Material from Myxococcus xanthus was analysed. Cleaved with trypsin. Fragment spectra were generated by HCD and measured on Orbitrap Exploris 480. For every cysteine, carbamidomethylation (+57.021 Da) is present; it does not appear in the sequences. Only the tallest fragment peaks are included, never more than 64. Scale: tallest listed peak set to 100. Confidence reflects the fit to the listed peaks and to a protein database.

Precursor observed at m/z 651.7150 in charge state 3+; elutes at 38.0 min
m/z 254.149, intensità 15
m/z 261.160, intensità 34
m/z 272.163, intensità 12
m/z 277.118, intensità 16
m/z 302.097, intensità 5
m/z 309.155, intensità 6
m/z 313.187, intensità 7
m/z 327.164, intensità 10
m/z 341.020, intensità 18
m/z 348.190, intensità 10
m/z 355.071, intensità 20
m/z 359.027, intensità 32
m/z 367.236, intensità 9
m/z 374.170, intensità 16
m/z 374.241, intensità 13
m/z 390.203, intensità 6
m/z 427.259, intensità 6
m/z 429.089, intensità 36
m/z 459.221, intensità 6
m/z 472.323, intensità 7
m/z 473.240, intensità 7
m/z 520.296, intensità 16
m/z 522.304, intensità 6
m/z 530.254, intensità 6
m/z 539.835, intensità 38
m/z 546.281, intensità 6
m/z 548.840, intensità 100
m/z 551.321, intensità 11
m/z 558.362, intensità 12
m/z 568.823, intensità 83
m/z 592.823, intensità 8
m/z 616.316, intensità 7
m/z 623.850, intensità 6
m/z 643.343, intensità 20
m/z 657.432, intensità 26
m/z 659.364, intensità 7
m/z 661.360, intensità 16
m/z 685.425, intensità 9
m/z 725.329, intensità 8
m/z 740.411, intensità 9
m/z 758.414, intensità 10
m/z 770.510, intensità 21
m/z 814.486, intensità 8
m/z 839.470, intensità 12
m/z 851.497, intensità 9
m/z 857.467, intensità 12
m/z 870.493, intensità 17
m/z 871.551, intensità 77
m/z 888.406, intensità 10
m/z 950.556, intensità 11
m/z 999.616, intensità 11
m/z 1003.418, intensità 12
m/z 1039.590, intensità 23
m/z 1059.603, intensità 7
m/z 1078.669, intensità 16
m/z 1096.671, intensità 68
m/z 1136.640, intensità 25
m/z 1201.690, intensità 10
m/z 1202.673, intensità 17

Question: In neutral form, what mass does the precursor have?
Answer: It comes to 1952.123 Da, via (m/z − 1.00728) × 3.

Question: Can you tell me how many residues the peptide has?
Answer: The peptide is 18 residues long.

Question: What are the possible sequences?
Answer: LASIFEPVPQTLVNVVVK (99%)

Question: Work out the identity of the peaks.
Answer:
254.149: b3-18
261.160: internal-IF
272.163: b3
277.118: internal-FE
309.155: internal-PQT-18
313.187: internal-VNV
327.164: internal-PQT
348.190: internal-SIF
367.236: b4-18
374.170: internal-FEP
390.203: internal-IFE
473.240: internal-FEPV
539.835: y10-18^2
548.840: y10^2
558.362: y5
643.343: b6-18
657.432: y6
661.360: b6
740.411: b7-18
758.414: b7
770.510: y7
839.470: b8-18
857.467: b8
871.551: y8
999.616: y9
1078.669: y10-18
1096.671: y10

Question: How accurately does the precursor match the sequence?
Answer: m/z calculated: 651.7188. Resulting error: -5.9 ppm.

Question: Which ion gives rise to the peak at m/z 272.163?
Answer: At m/z 272.163 the ion is b3, which denotes the first 3 residues (LAS), charge 1+.

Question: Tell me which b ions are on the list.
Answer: b3, b6, b7 and b8.

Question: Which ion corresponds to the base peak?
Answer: m/z 548.840, ion y10^2, the last 10 residues (PQTLVNVVVK), charge 2+.